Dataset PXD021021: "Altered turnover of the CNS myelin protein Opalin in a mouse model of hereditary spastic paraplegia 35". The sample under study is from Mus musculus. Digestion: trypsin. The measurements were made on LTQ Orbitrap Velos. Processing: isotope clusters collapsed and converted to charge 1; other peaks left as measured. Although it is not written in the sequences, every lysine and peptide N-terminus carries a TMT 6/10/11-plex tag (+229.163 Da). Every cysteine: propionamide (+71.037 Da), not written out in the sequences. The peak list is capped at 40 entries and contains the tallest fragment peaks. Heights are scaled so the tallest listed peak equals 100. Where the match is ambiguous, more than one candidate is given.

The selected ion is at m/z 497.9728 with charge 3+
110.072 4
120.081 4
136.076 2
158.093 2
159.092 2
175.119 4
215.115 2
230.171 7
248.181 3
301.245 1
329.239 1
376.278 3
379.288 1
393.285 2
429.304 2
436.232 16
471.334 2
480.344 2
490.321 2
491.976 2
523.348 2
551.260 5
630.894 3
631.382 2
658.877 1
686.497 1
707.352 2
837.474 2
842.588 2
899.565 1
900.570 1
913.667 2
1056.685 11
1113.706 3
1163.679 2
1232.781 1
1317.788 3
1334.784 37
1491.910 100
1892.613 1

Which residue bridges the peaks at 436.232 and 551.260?
The spacing comes out at 115.028. That corresponds to asparagine (N) with deamidation, residue mass 115.027.

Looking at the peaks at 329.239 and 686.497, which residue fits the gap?
The residue matching the gap of 357.258 is lysine (K) with a TMT 6/10/11-plex tag, residue mass 357.258.

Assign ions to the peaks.
Imm-F	120.08
y1-NH3	158.09
y1	175.12
y2-NH3	215.12
tag ion	230.17
a1	301.25
b1	329.24
b3(2+)	393.29
y4	436.23
b5(2+)	471.33
parent-H2O(3+)	491.98
y5	551.26
b8(2+)	630.89
b2	686.50
y7	707.35
b4	842.59
b6	1056.69
b7	1113.71
y9	1163.68
b9	1317.79
parent	1491.91

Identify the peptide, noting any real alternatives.
VKVGVN[Deamidated]GFGR
Certainty: 99%

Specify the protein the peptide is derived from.
Glyceraldehyde-3-phosphate dehydrogenase (Gapdh, P16858), residues 2 to 11; number of other genes with the same peptide: 2.

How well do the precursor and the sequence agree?
Referenced to the computed m/z of 497.9731, the error is -0.6 ppm.

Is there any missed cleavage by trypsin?
1, after K2.

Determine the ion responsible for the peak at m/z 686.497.
Ion b2 is the peak at m/z 686.497: the first 2 residues (VK), charge 1+.